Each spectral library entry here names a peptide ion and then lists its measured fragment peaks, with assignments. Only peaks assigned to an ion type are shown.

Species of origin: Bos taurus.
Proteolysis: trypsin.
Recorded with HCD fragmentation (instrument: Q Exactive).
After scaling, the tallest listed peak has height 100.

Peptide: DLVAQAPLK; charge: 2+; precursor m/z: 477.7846
m_z:147.113, i:37, annotation:y1+; m_z:201.123, i:100, annotation:a2+
m_z:229.118, i:43, annotation:b2+; m_z:260.196, i:14, annotation:y2+
m_z:282.180, i:9, annotation:APL internal; m_z:357.250, i:31, annotation:y3+
m_z:428.288, i:47, annotation:y4+; m_z:556.343, i:11, annotation:y5+
m_z:627.381, i:53, annotation:y6+; m_z:726.452, i:56, annotation:y7+
Probability correct: 99%